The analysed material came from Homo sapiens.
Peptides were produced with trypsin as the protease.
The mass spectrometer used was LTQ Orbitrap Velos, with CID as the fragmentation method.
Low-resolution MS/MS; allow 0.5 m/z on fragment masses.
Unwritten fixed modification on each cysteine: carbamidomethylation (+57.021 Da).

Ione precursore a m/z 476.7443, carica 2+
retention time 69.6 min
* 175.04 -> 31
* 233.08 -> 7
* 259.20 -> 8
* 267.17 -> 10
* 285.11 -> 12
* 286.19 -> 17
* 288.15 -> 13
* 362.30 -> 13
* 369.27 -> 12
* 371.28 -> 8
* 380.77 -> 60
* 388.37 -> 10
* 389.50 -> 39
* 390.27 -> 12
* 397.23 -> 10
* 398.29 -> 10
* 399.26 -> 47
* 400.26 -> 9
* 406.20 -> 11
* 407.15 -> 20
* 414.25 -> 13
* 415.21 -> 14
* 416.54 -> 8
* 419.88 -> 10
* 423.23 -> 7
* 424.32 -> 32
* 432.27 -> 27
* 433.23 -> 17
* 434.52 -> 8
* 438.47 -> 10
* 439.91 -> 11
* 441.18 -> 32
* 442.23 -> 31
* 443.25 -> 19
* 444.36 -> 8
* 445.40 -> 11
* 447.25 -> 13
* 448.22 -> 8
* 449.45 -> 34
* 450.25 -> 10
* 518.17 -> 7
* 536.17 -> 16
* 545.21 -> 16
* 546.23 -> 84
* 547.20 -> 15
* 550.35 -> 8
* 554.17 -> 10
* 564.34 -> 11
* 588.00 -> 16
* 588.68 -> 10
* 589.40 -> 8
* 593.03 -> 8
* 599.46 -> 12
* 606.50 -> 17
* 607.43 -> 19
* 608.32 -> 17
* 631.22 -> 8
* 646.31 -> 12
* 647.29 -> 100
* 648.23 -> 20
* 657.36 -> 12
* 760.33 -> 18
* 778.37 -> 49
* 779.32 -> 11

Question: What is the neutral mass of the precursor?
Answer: 951.474 Da, found by subtracting 1.00728 from the m/z and multiplying the difference by 2.

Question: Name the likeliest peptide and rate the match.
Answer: SSMTFLTR[+10.0083] (99%)

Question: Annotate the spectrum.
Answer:
175.04 → b2
286.19 → y2
288.15 → b3-H2O
399.26 → y3
400.26 → y3 isotope
407.15 → b4
536.17 → b5-H2O
546.23 → y4
547.20 → y4 isotope
554.17 → b5
647.29 → y5
648.23 → y5 isotope
760.33 → y6-H2O
778.37 → y6
779.32 → y6 isotope

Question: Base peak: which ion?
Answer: m/z 647.29: y5, the last 5 residues (TFLTR), charge 1+.